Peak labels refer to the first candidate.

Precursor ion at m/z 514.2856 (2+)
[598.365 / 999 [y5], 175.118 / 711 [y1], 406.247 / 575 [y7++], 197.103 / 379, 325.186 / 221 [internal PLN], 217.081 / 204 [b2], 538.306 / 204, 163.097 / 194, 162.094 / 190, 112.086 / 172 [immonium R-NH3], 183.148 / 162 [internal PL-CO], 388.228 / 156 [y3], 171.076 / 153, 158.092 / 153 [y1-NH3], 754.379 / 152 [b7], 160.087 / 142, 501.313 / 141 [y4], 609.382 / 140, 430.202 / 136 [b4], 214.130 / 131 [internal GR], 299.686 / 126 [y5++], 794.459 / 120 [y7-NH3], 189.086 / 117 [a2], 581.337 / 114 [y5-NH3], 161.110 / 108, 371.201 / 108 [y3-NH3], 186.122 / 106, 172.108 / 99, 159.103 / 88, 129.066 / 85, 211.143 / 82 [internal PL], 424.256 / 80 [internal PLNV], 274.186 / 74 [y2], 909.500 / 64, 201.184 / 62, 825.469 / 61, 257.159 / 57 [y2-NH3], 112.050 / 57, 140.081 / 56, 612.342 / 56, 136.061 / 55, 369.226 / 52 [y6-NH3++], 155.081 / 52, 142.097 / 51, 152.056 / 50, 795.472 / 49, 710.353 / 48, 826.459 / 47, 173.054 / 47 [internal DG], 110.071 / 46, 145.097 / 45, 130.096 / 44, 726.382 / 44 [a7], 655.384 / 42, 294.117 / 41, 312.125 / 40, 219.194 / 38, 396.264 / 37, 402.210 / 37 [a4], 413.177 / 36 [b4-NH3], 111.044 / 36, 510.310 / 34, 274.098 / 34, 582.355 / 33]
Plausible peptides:
1. TDGRPLNVR (confidence 99%)
Formula: C42H74N16O14; Bond coverage: 6 of 8; From protein: Uncharacterized protein (PTTT1_LOCUS37588, A0A8J9X4X0); Taxon: Phaeodactylum tricornutum

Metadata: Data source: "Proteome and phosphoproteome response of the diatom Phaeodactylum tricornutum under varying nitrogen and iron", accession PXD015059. Sample origin: Phaeodactylum tricornutum. Conditions of this sample: material: cells. The digestion used trypsin. Instrument = LTQ Orbitrap Velos.